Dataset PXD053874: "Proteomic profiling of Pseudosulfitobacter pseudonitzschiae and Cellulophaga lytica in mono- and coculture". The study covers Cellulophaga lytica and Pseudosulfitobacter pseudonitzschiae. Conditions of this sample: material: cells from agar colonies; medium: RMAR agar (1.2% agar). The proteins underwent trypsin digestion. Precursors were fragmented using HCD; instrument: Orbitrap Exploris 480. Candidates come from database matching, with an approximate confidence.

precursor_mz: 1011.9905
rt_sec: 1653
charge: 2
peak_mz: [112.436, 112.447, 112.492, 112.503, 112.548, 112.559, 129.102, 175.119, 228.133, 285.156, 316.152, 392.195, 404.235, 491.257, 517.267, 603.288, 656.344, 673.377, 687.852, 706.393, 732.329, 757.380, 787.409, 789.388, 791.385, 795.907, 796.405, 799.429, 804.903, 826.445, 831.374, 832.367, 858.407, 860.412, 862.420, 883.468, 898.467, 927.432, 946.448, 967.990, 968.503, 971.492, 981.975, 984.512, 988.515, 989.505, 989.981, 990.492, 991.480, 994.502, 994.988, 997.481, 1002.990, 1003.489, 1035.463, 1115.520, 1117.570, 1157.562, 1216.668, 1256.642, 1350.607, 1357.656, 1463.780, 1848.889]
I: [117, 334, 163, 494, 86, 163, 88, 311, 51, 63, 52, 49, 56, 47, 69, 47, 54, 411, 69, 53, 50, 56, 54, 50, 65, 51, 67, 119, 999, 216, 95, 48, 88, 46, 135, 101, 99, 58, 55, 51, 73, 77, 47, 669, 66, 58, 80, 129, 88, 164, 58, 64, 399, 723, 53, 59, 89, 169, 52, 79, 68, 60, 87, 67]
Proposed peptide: LGEDSFTVGEISDRNVER (99%)
Mods: none
Formula: C84H135N25O33
Mass error: +0.5 ppm
Intensity explained: 46%
Bond coverage: 9 of 17
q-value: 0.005
Measured neutral mass: 2021.966 Da
Residues the ladder does not order: L1-E3, S5-F6, T7-G9, I11-D13, N15-V16
Peaks accounted for:
| m/z | ion |
|---|---|
| 175.119 | y1+ |
| 517.267 | y4+ |
| 673.377 | y5+ |
| 988.515 | y8+ |
| 1117.570 | y9+ |
| 687.852 | y12++ |
| 804.903 | y14++ |
| 862.420 | y15++ |
| 1035.463 | b10+ |
| 1350.607 | b13+ |
| 860.412 | b16++ |
| 656.344 | y5-NH3+ |
| 858.407 | y7-NH3+ |
| 971.492 | y8-NH3+ |
| 1157.562 | y10-NH3+ |
| 1357.656 | y12-NH3+ |
| 946.448 | y17-H2O++ |
| 1002.990 | p-H2O++ |
| 316.152 | internal-ISD |
| 1003.489 | p-H2O++ 13C |